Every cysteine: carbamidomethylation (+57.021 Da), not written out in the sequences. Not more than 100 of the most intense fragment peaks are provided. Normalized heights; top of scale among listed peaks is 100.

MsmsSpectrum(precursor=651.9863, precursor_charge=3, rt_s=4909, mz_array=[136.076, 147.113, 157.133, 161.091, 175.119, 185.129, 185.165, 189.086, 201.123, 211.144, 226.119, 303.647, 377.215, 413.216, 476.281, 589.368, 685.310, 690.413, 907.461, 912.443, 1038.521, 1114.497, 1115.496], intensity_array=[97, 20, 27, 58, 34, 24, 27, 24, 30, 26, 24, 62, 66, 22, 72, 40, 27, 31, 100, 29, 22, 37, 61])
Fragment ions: 175.119 y1 +R | 377.215 y3 +TT | 476.281 y4 +V | 589.368 y5 +L | 690.413 y6 +T | 907.461 y8 +GC | 1038.521 y9 +M | 201.123 b2 +VT | 161.091 int. ST-CO | 189.086 int. ST | 211.144 int. PI
Likeliest peptide: VTDPIMASTMGCTLVTTR
Conf.: 90%
PTMs: only the fixed ones
Chemical formula: C80H140N22O28S3
Error: +0.1 ppm
Intensity explained: 53%
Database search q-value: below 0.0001
From protein: phosphoenolpyruvate carboxykinase (ATP) (IGS65_001645, A0AAX1K3W5)
Location: 384-401
Protein's organism: Streptococcus mutans
Residues the ladder does not order: V1-T2, D3-T9, G11-C12

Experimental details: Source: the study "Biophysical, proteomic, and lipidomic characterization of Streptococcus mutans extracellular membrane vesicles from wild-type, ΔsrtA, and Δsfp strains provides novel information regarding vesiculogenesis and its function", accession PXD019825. organism=Streptococcus mutans serotype C. Recorded for this sample: material: cytoplasmic membrane; medium: Terleckyj defined medium; genotype: sfp deletion. Digestion was done with trypsin. The peptides were measured on Q Exactive HF.